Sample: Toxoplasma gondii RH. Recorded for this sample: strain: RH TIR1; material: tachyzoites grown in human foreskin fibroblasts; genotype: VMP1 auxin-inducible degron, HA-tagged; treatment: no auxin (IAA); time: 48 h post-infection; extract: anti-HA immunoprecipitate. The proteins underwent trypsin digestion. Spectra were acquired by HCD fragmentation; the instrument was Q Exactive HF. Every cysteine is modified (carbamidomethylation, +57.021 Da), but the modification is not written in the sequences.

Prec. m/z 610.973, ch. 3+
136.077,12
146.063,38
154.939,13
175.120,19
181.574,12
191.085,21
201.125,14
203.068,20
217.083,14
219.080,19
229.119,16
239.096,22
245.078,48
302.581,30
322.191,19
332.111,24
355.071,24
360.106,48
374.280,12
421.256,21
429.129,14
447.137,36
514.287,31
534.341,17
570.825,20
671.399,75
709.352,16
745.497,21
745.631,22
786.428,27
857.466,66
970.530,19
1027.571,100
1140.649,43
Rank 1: MSDEDLLGIADHLVFR (confidence 99%)
Mods: none; Elemental formula: C80H127N21O26S; Calculated mass: 1829.8982 Da; Bonds covered: 10 of 15; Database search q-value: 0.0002; Stretches of unproven order: M1-S2, D3-L6, G8-I9
Matched peaks:
y1 175.12
a2 191.09
int(DL-CO) 201.13
int(SD) 203.07
int(DE-CO) 217.08
b2 219.08
int(DL) 229.12
int(DE) 245.08
y2 322.19
int(SDE) 332.11
int(DED) 360.11
y3 421.26
int(SDED) 447.14
y9(2+) 514.29
y4 534.34
y10(2+) 570.83
y5 671.40
y6 786.43
y7 857.47
y9 1027.57
y10 1140.65